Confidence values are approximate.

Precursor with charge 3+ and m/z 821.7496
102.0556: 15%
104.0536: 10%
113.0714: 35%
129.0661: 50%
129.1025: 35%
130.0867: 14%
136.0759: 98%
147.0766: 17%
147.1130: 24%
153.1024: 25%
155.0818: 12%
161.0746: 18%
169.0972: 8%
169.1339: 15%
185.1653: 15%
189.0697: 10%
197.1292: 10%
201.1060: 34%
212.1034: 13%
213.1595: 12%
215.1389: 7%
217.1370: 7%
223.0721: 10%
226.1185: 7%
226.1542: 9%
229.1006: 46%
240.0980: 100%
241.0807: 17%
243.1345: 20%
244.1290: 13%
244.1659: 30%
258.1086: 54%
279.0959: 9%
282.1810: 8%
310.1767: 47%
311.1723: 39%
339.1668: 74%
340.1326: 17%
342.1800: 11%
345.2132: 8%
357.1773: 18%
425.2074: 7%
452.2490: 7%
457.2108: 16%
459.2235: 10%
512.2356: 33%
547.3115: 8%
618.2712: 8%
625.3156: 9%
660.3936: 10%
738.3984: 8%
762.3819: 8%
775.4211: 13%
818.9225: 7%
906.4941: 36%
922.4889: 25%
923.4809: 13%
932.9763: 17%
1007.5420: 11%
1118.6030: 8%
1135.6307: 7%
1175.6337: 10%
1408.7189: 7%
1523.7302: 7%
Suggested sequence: EQVLEPMLN(+0.98)GTDKTPALISDYK - 0.99
Modified residues: deamidation on N9 | Chemical formula: C108H175N25O38S | Monoisotopic mass: 2462.2251 Da | Precursor mass error: +0.8 ppm | Explained intensity: 68% | Backbone bonds with an ion: 15 of 21 | Taxon: Homo sapiens | Measured neutral mass: 2462.227 Da
Fragment annotation: 240.0980 b2-H2O, 136.0759 imm. Y, 339.1668 b3-H2O, 258.1086 b2, 310.1767 y2, 229.1006 int. PM, 906.4941 y8, 129.1025 y1-H2O, 201.1060 int. PM-CO, 512.2356 y4, 147.1130 y1, 243.1345 int. LE, 357.1773 b3, 147.0766 y2-NH3++, 241.0807 b2-NH3, 932.9763 y17++, 457.2108 int. PMLN(+0.98), 102.0556 a1, 185.1653 int. VL-CO, 130.0867 y1-NH3, 244.1290 int. DK, 213.1595 int. VL, 1007.5420 y9, 104.0536 imm. M, 625.3156 y5, 279.0959 int. DY, 762.3819 y14++, 1118.6030 y10-NH3, 282.1810 int. PAL, 738.3984 y6, 169.0972 int. PA, 425.2074 y3, 1408.7189 y13, 1135.6307 y10, 452.2490 b4-H2O, 1523.7302 y14, 818.9225 y15++, 215.1389 int. LE-CO

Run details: The biological source of the sample is Homo sapiens. Cells stimulated with IL-1beta, fractionated into secreted, cytoplasmic and nuclear fractions; tryptic digests analysed by data-dependent bottom-up LC-MS/MS on a Q Exactive Orbitrap, label-free quantification with MaxQuant. Recorded for this sample: strain: HUVEC (primary human umbilical vein endothelial cells); material: endothelial cells; treatment: interleukin 1-beta; extract: nuclear protein fraction; method: label-free DDA, Q Exactive. Proteins were cut into peptides with trypsin. Precursors were fragmented using HCD.